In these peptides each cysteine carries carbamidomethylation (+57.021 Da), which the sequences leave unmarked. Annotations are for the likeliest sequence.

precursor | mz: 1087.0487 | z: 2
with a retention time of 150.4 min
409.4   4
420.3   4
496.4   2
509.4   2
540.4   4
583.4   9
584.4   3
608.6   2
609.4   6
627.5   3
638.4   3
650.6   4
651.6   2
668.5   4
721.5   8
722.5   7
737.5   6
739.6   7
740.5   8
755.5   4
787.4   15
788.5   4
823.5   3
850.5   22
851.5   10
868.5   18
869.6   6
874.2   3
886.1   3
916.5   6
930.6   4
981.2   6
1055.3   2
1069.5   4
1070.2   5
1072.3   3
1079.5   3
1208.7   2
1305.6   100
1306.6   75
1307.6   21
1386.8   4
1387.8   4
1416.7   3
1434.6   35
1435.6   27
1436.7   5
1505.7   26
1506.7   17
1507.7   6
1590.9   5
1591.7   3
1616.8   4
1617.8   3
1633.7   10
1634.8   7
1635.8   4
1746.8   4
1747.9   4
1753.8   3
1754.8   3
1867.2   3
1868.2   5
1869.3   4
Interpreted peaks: 409.4 [b4-H2O+], 420.3 [y3+], 540.4 [b5+], 583.4 [y4+], 584.4 [y4+ isotope], 650.6 [b6-H2O+], 668.5 [b6+], 721.5 [b7-H2O+], 739.6 [b7+], 787.4 [y6+], 788.5 [y6+ isotope], 850.5 [b8-H2O+], 868.5 [b8+], 869.6 [b8+ isotope], 916.5 [y7+], 930.6 [y15++], 981.2 [y16++], 1079.5 [y8+], 1305.6 [y10+], 1306.6 [y10+ isotope], 1386.8 [b12+], 1387.8 [b12+ isotope], 1416.7 [y11-H2O+], 1434.6 [y11+], 1435.6 [y11+ isotope], 1505.7 [y12+], 1506.7 [y12+ isotope], 1590.9 [b14+], 1616.8 [y13-NH3+], 1617.8 [y13-NH3+ isotope], 1633.7 [y13+], 1634.8 [y13+ isotope], 1746.8 [y14+], 1747.9 [y14+ isotope], 1753.8 [b15+], 1754.8 [b15+ isotope]
Candidate: VLTILQAEPEYEGFYICK (99%)
Elemental formula: C101H153N21O30S | Theoretical neutral mass: 2172.0813 Da | Error: +0.7 ppm | Matched intensity: 78% | Precursor neutral mass: 2172.083 Da | Order not fixed by the main ion series: V1-L2, P9-E10, G13-F14, I16-K18

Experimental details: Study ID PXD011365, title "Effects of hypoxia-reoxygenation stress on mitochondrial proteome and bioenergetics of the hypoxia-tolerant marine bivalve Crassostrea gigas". Source species: Magallana gigas. Experimental condition: material: gill mitochondria; extract: phosphoprotein-enriched mitochondrial proteins. For digestion, trypsin was used. Acquired with CID fragmentation. Fragment tolerance: 0.5 m/z.